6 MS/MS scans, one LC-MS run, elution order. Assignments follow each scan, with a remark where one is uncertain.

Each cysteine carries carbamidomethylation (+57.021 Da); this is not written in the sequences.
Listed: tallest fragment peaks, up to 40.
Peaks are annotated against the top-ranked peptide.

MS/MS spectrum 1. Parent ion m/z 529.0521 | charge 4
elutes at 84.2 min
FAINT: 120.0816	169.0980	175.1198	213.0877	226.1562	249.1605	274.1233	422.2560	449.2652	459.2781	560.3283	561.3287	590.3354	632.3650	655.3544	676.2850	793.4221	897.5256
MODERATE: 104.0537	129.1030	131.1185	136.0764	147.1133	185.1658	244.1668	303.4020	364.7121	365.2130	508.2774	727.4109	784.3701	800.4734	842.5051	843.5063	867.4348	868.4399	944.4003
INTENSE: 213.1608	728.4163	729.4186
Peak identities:
* 147.11 = y1
* 244.17 = y2
* 590.34 = y5
* 800.47 = y7
* 897.53 = y8
* 449.27 = y8²⁺
* 508.28 = b9²⁺
* 129.10 = y1-H2O
* 226.16 = y2-H2O
* 104.05 = immonium M
Leading candidate: KSNHAHILNISPPLSMKPK via the M+1 peak, good
Calculated monoisotopic mass: 2111.1674 Da; Matched intensity: 20%; Bond coverage: 6 of 18; Stretches of unproven order: K1-N9, I10-S11, P13-L14, S15-K17

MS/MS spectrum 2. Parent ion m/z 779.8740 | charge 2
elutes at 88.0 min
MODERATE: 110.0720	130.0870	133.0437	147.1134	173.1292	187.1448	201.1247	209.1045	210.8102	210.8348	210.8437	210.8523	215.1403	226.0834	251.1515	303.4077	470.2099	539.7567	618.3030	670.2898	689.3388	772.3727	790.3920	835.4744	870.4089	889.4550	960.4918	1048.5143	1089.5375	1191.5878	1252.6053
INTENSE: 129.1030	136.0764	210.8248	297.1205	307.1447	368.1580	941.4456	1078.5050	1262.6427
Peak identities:
* 147.11 = y1
* 307.14 = y2
* 470.21 = y3
* 670.29 = y5
* 870.41 = y7
* 941.45 = y8
* 1078.51 = y9
* 539.76 = y9²⁺
* 1191.59 = y10
* 226.08 = b3
* 297.12 = b4
* 368.16 = b5
* 618.30 = b7
* 689.34 = b8
* 790.39 = b9
* 889.46 = b10
* 960.49 = b11
* 1089.54 = b12
* 1252.61 = b13
* 129.10 = y1-H2O
* 130.09 = y1-NH3
* 772.37 = b9-H2O
* 173.13 = internal-TV-CO
* 201.12 = internal-TV
* 209.10 = internal-HA
* 251.15 = internal-IH
* 110.07 = immonium H
* 133.04 = immonium C(cam)
* 136.08 = immonium Y
Leading candidate: AD(-h2o)GAAIHATVAEYCK, good
Calculated monoisotopic mass: 1557.7246 Da; Mass error: +5.7 ppm; Matched intensity: 75%; Bond coverage: 12 of 14; Stretches of unproven order: A1-G3

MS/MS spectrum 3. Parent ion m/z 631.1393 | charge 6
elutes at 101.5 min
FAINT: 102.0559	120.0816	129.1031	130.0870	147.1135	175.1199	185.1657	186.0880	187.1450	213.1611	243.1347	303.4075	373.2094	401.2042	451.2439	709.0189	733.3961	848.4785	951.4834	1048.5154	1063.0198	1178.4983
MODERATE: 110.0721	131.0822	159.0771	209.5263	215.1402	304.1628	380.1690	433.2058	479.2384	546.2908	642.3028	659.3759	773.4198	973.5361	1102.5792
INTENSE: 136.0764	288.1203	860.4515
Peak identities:
* 147.11 = y1
* 848.48 = y7
* 1063.02 = y19²⁺
* 709.02 = y19³⁺
* 380.17 = b4
* 479.24 = b5
* 642.30 = b6
* 129.10 = y1-H2O
* 130.09 = y1-NH3
* 451.24 = a5
* 110.07 = immonium H
* 136.08 = immonium Y
Leading candidate: HGGQVYLDGANMNAQVGLCRPGDYGSDVSHLNLHK via the M+2 peak, tentative

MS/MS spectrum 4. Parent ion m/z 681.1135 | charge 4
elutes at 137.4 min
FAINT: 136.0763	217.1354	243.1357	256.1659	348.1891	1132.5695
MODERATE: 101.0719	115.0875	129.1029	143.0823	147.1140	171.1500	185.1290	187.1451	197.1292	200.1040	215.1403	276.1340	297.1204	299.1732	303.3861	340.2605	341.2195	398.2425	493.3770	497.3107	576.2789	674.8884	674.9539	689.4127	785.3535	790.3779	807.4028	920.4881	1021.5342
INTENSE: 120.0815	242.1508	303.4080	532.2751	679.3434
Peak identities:
* 147.11 = y1
* 348.19 = y4
* 532.28 = y6
* 679.34 = y7
* 807.40 = y8
* 920.49 = y9
* 1021.53 = y10
* 143.08 = b2
* 242.15 = b3
* 341.22 = b4
* 398.24 = b5
* 497.31 = b6
* 129.10 = y1-H2O
* 790.38 = y8-NH3
* 1132.57 = y11-NH3
* 115.09 = a2
* 185.13 = internal-LA
* 187.15 = internal-TL-CO
* 197.13 = internal-TL-H2O
* 200.10 = internal-AQ
* 215.14 = internal-TL
* 256.17 = internal-VVG
* 276.13 = internal-QF
* 101.07 = immonium Q
* 120.08 = immonium F
Leading candidate: AAVVGVGIDNNTLAGFAQTLQFPSGGSK via the M+2 peak, good
Calculated monoisotopic mass: 2718.3977 Da; Matched intensity: 70%; Bond coverage: 12 of 27; Stretches of unproven order: G7-Q18, P23-S24, G25-S27

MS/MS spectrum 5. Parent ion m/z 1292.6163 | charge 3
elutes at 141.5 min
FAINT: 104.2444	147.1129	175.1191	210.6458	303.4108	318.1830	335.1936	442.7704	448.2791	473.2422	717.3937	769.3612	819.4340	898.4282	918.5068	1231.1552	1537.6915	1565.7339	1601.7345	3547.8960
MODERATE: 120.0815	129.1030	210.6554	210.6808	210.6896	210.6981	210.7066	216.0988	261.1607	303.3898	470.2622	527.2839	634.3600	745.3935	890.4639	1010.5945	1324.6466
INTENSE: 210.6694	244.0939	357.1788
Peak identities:
* 147.11 = y1
* 335.19 = y3
* 448.28 = y4
* 634.36 = y5
* 819.43 = y7
* 918.51 = y8
* 1565.73 = y27²⁺
* 244.09 = b2
* 357.18 = b3
* 470.26 = b4
* 527.28 = b5
* 745.39 = b7
* 129.10 = y1-H2O
* 216.10 = a2
* 717.39 = a7
* 318.18 = internal-LGF
* 120.08 = immonium F
Leading candidate: NEILGFAPDGITTYWSDNCTKEDSEIVNAWLTSK via the M+1 peak, good; NEILGFAPDGITTYWSDN(deam)CTKEDSEIVNAWLTSK, speculative
A deamidated peptide is hard to tell from a heavier isotope of the unmodified one.
Calculated monoisotopic mass: 3873.8044 Da; Matched intensity: 44%; Bond coverage: 11 of 33; Stretches of unproven order: N1-E2, F6-A7, P8-I26, N28-A29, T32-S33

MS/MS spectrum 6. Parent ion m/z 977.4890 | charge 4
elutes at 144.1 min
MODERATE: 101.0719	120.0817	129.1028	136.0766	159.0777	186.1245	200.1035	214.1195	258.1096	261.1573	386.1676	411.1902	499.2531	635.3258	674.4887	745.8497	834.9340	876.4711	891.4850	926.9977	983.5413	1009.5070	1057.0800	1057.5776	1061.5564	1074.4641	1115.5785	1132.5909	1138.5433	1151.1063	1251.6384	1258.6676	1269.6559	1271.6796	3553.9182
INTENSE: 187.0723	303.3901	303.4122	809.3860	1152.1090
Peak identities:
* 876.47 = y8
* 1061.56 = y10
* 1132.59 = y11
* 1269.66 = y12
* 635.33 = y12²⁺
* 834.93 = y16²⁺
* 891.49 = y17²⁺
* 927.00 = y18²⁺
* 983.54 = y19²⁺
* 1057.08 = y20²⁺
* 1151.11 = y22²⁺
* 187.07 = b2
* 258.11 = b3
* 386.17 = b4
* 499.25 = b5
* 1074.46 = b10
* 129.10 = y1-H2O
* 1115.58 = y11-NH3
* 1251.64 = y12-H2O
* 159.08 = a2
* 200.10 = internal-AQ
* 101.07 = immonium Q
* 120.08 = immonium F
* 1057.58 = y20²⁺ M+1
Leading candidate: DAAQLCTQGESLDTLGMFIALTGLQHAGQAMNTGVRK via the M+3 peak, good
Calculated monoisotopic mass: 3902.9077 Da; Matched intensity: 55%; Bond coverage: 15 of 36; Stretches of unproven order: D1-A2, C6-E10, S11-L15, G16-M17, T22-Q25, G28-Q29, A30-K37

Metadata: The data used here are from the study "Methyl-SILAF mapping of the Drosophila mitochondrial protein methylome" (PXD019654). Species of origin: Drosophila melanogaster. Larvae grown on holidic food with light or isotope-labelled serine; total larval proteins reduced, alkylated, trypsin-digested, desalted on C18; LC-MS/MS on Q Exactive HF. Proteolysis: trypsin. Fragmentation = HCD.